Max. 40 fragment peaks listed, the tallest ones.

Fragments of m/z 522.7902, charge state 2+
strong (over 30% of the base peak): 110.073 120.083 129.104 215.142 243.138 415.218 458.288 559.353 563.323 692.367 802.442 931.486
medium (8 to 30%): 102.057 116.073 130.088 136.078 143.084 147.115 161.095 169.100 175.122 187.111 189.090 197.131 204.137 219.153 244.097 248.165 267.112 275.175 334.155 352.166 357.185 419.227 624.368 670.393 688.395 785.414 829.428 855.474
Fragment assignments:
147.115  y1
248.165  y2
559.353  y5
688.395  y6
802.442  y7
931.486  y8
243.138  b2
357.185  b3
129.104  y1-H2O
130.088  y1-NH3
670.393  y6-H2O
785.414  y7-NH3
215.142  a2
102.057  E immonium
Sequences that fit:
1. LENEPTLTK, confident
Mods: none | Elemental formula: C45H77N11O17 | Calculated monoisotopic mass: 1043.5499 Da | Bonds covered: 6 of 8 | Measured neutral mass: 1043.566 Da

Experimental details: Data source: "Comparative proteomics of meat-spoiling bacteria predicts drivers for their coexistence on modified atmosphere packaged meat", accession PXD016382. The digest was prepared with trypsin. Mass spectrometer Q Exactive HF-X, fragmentation HCD.